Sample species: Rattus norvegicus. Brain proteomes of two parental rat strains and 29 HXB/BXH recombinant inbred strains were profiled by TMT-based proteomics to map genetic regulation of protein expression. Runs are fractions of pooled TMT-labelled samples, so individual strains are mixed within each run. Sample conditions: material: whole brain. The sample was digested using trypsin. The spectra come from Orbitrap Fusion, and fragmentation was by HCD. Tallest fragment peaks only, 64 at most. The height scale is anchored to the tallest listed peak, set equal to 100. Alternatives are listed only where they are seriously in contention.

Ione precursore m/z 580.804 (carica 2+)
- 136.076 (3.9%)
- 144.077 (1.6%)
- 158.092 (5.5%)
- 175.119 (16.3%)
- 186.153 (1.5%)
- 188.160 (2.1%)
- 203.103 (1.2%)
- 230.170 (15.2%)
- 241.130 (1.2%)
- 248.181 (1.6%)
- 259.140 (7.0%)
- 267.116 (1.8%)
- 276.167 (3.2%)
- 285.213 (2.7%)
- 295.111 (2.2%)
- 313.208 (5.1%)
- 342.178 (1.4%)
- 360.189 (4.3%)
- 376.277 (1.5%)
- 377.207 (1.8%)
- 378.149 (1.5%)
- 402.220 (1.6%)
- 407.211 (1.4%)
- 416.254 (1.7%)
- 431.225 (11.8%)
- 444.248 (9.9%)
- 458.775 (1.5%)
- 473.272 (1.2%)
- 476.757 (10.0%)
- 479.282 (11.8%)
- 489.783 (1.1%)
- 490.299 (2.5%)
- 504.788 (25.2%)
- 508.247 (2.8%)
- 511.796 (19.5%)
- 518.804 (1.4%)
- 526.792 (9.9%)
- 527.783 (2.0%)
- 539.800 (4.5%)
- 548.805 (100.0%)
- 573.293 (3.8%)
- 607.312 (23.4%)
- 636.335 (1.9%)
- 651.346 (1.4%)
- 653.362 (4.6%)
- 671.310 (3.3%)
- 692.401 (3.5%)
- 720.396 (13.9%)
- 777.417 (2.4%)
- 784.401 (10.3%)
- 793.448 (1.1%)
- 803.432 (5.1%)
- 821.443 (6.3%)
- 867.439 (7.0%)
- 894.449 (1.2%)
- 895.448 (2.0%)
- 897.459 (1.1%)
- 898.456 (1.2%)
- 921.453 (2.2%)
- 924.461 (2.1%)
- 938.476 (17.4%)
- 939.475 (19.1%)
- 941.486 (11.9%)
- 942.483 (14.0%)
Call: (+229.16)-M(+15.99)MYLTTR
Assignment confidence: 65%
Lower-ranked matches: (+229.16)-MM(+15.99)YLTTR - 35%
These differ only in where the modification sits.
From protein: Protein associated with LIN7 2, MAGUK p55 family member (Pals2, B5DFE0) | Location: 335-341 | Organism: Rattus norvegicus | Neutral mass: 1159.593 Da
Fragment ions for the leading candidate: {"136.076": "immonium Y", "158.092": "y1-NH3", "175.119": "y1", "230.170": "tag ion", "259.140": "y2-NH3", "276.167": "y2", "360.189": "y3-NH3", "377.207": "b1", "444.248": "b2-CH4SO", "473.272": "y4-NH3", "490.299": "y4", "508.247": "b2", "548.805": "precursor-CH4SO++", "607.312": "b3-CH4SO", "636.335": "y5-NH3", "653.362": "y5", "671.310": "b3", "720.396": "b4-CH4SO", "784.401": "b4", "821.443": "b5-CH4SO", "867.439": "b5-H2O"}